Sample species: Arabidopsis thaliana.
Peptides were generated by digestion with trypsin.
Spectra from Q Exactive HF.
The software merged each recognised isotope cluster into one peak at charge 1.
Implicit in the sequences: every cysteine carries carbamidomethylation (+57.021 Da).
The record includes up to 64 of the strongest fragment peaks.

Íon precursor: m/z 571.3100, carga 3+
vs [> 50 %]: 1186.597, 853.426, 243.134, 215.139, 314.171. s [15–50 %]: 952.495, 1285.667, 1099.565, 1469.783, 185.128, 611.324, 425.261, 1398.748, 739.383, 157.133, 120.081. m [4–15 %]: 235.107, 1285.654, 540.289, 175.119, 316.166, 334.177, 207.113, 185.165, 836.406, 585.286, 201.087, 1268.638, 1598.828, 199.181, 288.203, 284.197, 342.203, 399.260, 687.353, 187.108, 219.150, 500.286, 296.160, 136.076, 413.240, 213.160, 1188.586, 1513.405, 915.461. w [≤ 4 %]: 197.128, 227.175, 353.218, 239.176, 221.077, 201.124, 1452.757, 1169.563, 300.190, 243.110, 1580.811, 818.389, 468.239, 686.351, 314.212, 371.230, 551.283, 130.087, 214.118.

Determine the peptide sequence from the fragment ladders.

A precursor at m/z 571.3100 with charge 3+ means a neutral mass of 1710.908 Da.

y series, C-terminal residue first, counted from water plus a proton (19.018):
y1 175.119: +156.101 = R
y2 288.203: +113.084 = L/I
y3 425.261: +137.058 = H
y4 540.289: +115.028 = D
y5 611.324: +71.035 = A
y6 739.383: +128.059 = Q
y7 853.426: +114.043 = N
y8 952.495: +99.069 = V
y9 1099.565: +147.070 = F
y10 1186.597: +87.032 = S
y11 1285.667: +99.070 = V
y12 1398.748: +113.081 = L/I
y13 1469.783: +71.035 = A
y14 1598.828: +129.045 = E
Last y -> MH+ (whole peptide): 113.09 = L/I

Take a proton (1.007) as the start and read the b series from the N-terminus:
b2 243.134: +242.127 = a gap (could be E + L/I, or K + N, in either order)
b3 314.171: +71.037 = A

Matched to LEALVSFVNQADHLR, 1710.905 Da calc. The masses do not tell L from I, so that choice is not read from the ladders.

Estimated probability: 0.99
Identified fragments: 1186.597 (y10) | 853.426 (y7) | 243.134 (b2) | 215.139 (a2) | 314.171 (b3) | 952.495 (y8) | 1285.667 (y11) | 1099.565 (y9) | 1469.783 (y13) | 185.128 (internal AL) | 611.324 (y5) | 425.261 (y3) | 1398.748 (y12) | 739.383 (y6) | 157.133 (internal AL-28) | 120.081 (imm F) | 235.107 (internal SF) | 540.289 (y4) | 175.119 (y1) | 316.166 (internal VSF-18) | 334.177 (internal VSF) | 207.113 (internal SF-28) | 185.165 (internal LV-28) | 836.406 (y7-17) | 585.286 (y10-17(2+)) | 201.087 (internal EA) | 1268.638 (y11-17) | 1598.828 (y14) | 288.203 (y2) | 284.197 (internal ALV) | 187.108 (internal VS) | 296.160 (b3-18) | 413.240 (internal EALV) | 213.160 (internal LV) | 1452.757 (y13-17) | 1169.563 (y10-17) | 300.190 (internal LVS) | 243.110 (internal NQ) | 1580.811 (y14-18) | 468.239 (y8-17(2+)) | 371.230 (internal ALVS) | 214.118 (internal VN)